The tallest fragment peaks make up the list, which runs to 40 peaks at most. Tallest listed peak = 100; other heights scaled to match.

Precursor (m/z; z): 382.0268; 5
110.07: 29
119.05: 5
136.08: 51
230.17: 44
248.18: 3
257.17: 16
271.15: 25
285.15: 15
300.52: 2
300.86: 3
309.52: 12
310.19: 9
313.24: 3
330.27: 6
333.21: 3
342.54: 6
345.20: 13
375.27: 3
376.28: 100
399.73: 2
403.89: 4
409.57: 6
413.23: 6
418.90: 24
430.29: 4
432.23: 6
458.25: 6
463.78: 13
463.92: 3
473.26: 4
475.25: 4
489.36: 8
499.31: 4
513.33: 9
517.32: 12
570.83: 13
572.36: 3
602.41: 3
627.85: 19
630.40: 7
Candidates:
  (tmt)-DSHK(tmt)VDNYLK(tmt) (confident)
Modifications: a TMT 6/10/11-plex tag on the N-terminus, a TMT 6/10/11-plex tag on K4 and a TMT 6/10/11-plex tag on K10
Theoretical neutral mass: 1905.0928 Da
Bonds covered: 9 of 9
Neutral mass: 1905.098 Da
Ion assignments:
376.28	y1
136.08	Imm-Y
230.17	intact tag
110.07	Imm-H
418.90	b7^3+
627.85	b7^2+
285.15	b3^2+
463.78	b4^2+
345.20	b1
570.83	b6^2+
309.52	b4^3+
489.36	y2
432.23	b2
342.54	b5^3+
473.26	b8^3+
572.36	K(tmt)VD internal

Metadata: Species sampled: Rattus norvegicus. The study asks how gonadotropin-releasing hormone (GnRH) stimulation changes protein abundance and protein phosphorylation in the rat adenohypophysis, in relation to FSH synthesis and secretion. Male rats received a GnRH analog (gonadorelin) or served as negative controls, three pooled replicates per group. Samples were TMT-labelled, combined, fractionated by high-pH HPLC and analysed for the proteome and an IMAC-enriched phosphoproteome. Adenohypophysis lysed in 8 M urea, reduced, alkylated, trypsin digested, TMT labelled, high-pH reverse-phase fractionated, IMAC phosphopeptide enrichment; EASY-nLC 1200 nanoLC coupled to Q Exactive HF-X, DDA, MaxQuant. Experimental condition: material: adenohypophysis; multiplexed conditions: negative control and GnRH (gonadorelin) treated. Proteins were proteolysed with trypsin. Fragmentation by HCD.